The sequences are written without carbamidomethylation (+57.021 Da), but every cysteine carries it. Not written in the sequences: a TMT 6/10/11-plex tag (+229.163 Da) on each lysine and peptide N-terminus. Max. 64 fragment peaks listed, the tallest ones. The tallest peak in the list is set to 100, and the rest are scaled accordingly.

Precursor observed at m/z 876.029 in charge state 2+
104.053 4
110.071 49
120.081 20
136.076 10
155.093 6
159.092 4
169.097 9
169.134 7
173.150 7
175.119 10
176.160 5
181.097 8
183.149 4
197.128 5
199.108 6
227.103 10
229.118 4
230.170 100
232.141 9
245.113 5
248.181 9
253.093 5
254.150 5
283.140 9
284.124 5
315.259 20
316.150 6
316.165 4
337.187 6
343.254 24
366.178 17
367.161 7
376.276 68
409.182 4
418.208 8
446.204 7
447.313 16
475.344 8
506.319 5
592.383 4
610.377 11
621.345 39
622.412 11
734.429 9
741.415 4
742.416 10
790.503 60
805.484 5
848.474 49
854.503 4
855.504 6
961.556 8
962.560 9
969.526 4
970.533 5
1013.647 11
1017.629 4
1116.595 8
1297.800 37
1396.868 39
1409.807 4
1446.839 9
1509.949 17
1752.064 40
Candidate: IYDLNIPAFVK (prob. 0.99)
Modifications: only the fixed ones; Monoisotopic mass: 1750.0435 Da; Matched intensity: 49%; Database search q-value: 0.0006; Species: Homo sapiens; Precursor neutral mass: 1750.043 Da; Order taken from the database: P7-A8
Interpreted peaks:
104.053 4 unknown
110.071 49 unknown
120.081 20 Imm-F
136.076 10 Imm-Y
155.093 6 unknown
159.092 4 unknown
169.097 9 unknown
169.134 7 unknown
173.150 7 unknown
175.119 10 unknown
176.160 5 unknown
181.097 8 unknown
183.149 4 unknown
197.128 5 unknown
199.108 6 unknown
227.103 10 unknown
229.118 4 unknown
230.170 100 tag ion
232.141 9 unknown
245.113 5 unknown
248.181 9 unknown
253.093 5 unknown
254.150 5 unknown
283.140 9 unknown
284.124 5 unknown
315.259 20 a1
316.150 6 unknown
316.165 4 internal PAF
337.187 6 unknown
343.254 24 b1
366.178 17 unknown
367.161 7 unknown
376.276 68 y1
409.182 4 unknown
418.208 8 unknown
446.204 7 unknown
447.313 16 unknown
475.344 8 y2
506.319 5 b2
592.383 4 unknown
610.377 11 unknown
621.345 39 b3
622.412 11 y3
734.429 9 b4
741.415 4 unknown
742.416 10 unknown
790.503 60 y5
805.484 5 unknown
848.474 49 b5
854.503 4 unknown
855.504 6 unknown
961.556 8 b6
962.560 9 b6 iso1
969.526 4 unknown
970.533 5 unknown
1013.647 11 unknown
1017.629 4 y7
1116.595 8 unknown
1297.800 37 unknown
1396.868 39 unknown
1409.807 4 unknown
1446.839 9 unknown
1509.949 17 unknown
1752.064 40 unknown

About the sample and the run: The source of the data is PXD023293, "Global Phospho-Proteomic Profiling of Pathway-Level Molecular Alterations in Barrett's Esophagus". Sample: Homo sapiens. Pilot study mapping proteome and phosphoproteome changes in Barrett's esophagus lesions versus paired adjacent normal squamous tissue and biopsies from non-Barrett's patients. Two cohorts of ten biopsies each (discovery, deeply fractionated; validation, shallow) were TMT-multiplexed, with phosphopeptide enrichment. Proteins were proteolysed with trypsin. Measured on Q Exactive HF-X. Processing: isotope clusters collapsed and converted to charge 1; other peaks left as measured.